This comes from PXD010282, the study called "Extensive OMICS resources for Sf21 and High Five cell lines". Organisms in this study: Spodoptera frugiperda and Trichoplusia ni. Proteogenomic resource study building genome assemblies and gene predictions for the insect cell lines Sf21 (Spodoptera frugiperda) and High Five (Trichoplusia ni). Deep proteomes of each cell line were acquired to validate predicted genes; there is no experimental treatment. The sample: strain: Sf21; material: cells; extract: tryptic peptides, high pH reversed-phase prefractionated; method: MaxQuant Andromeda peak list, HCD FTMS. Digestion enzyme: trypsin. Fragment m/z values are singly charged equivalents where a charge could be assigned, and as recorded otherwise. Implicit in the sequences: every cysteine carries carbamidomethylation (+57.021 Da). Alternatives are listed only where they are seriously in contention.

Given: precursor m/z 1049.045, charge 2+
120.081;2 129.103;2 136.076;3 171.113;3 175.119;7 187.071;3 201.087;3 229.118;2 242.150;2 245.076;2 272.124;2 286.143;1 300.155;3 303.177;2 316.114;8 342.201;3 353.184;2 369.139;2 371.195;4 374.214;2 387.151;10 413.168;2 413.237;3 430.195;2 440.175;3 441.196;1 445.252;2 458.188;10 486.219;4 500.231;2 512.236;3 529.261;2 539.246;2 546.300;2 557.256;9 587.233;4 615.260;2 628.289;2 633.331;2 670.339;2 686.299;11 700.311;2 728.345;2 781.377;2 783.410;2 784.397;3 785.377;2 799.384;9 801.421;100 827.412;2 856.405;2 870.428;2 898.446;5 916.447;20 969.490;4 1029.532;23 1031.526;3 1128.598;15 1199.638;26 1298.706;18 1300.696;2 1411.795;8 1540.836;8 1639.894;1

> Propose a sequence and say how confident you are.
ADEAAVEIVAVLDPASTAAQR (confidence 0.99)

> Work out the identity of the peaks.
175.119 y1
303.177 y2
374.214 y3
445.252 y4
546.300 y5
633.331 y6
801.421 y8
916.447 y9
1029.532 y10
1128.598 y11
1199.638 y12
1298.706 y13
1411.795 y14
1540.836 y15
1639.894 y16
187.071 b2
316.114 b3
387.151 b4
458.188 b5
557.256 b6
686.299 b7
799.384 b8
898.446 b9
969.490 b10
783.410 y8-H2O
784.397 y8-NH3
369.139 b4-H2O
440.175 b5-H2O
539.246 b6-H2O
781.377 b8-H2O
430.195 a5
529.261 a6
171.113 internal-AV
201.087 internal-EA
229.118 internal-VE
242.150 internal-AAV
245.076 internal-DE
272.124 internal-EAA
300.155 internal-AVE
342.201 internal-VEI
371.195 internal-EAAV
413.237 internal-AVEI